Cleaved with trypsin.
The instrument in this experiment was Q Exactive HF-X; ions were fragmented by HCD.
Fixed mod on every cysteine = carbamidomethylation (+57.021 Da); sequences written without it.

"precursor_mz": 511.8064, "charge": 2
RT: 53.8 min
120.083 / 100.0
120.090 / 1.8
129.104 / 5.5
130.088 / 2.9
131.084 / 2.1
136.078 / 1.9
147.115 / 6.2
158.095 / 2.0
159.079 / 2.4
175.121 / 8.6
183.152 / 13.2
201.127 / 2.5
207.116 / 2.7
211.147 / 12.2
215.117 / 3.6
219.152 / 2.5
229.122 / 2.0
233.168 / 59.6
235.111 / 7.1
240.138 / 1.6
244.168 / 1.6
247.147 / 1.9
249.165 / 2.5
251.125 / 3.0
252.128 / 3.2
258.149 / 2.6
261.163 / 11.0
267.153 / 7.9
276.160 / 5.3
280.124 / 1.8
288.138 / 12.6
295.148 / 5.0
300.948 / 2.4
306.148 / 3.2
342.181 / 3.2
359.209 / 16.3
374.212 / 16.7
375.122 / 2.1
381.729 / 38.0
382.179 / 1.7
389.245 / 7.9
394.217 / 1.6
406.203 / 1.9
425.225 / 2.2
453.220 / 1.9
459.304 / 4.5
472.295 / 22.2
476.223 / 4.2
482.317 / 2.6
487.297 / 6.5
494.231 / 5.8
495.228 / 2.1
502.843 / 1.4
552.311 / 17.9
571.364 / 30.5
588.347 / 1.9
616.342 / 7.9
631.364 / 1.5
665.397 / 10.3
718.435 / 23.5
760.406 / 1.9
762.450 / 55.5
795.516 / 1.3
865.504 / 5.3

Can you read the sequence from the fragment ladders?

The precursor has m/z 511.8064 and charge 2+, which gives a neutral mass of 1021.598 Da.

y-ion series, C-terminus onward, starting at 19.018 (water plus a proton):
y1 147.115: +128.097 = K
y2 276.160: +129.045 = E
y3 389.245: +113.085 = L/I
y4 552.311: +163.066 = Y
y5 665.397: +113.086 = L/I
y6 762.450: +97.053 = P
Going from the last y ion to the whole peptide (MH+): 260.16 = perhaps F + L/I (order unknown)

These singly charged ions give only part of the sequence: <gap 260.16>PLYLEK. L stands for leucine or isoleucine, which have the same mass.

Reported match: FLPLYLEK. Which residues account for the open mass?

- FL: calculated 260.152, observed 260.16
Total: 1021.585 Da calculated, 1021.598 Da from the precursor.

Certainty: 99%
Labelled peaks: 120.083 imm(F) | 233.168 a(2) | 762.450 y(6) | 381.729 y(6)^2 | 552.311 y(4) | 374.212 int(PLY) | 183.152 int(LP-CO) | 211.147 int(LP) | 261.163 b(2) | 665.397 y(5) | 389.245 y(3) | 616.342 int(PLYLE) | 487.297 int(LPLY) | 147.115 y(1) | 129.104 y(1)-H2O | 276.160 y(2) | 130.088 y(1)-NH3 | 258.149 y(2)-H2O | 136.078 imm(Y) | 406.203 int(YLE)
Another precursor seems to contribute: ASFFVLPSR, 2+, precursor 512.29. Ions: 159.079 b(2) | 175.121 y(1) | 306.148 b(3) | 359.209 y(3) | 453.220 b(4) | 472.295 y(4) | 571.364 y(5) | 718.435 y(6) | 865.504 y(7)